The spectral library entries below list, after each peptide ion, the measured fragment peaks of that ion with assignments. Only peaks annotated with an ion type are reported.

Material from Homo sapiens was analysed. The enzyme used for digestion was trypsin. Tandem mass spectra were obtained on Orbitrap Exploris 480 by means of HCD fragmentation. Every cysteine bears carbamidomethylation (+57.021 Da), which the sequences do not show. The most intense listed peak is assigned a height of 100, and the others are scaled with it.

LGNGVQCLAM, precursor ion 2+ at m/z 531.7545
ion 133.042: 22 = immonium C(cam)
ion 150.058: 100 = y(1)
ion 171.112: 5 = b(2)
ion 221.094: 42 = y(2)
ion 285.154: 12 = b(3)
ion 345.158: 11 = int. CLA
ion 402.177: 6 = int. QCL
ion 413.248: 5 = a(5)
ion 441.248: 7 = b(5)
ion 473.216: 5 = int. QCLA
ion 552.274: 12 = b(6)-NH3
ion 569.300: 13 = b(6)
ion 711.325: 4 = b(7)-H2O
ion 712.309: 30 = b(7)-NH3
ion 729.333: 33 = b(7)
ion 824.401: 6 = b(8)-H2O
ion 842.414: 6 = b(8)
ion 949.426: 8 = y(9)
Reliability: 0.99

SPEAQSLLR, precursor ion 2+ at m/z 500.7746
ion 157.097: 56 = a(2)
ion 457.258: 72 = y(8)²⁺
ion 488.315: 28 = y(4)
ion 616.380: 30 = y(5)
ion 687.417: 100 = y(6)
ion 816.458: 78 = y(7)
Reliability: 0.99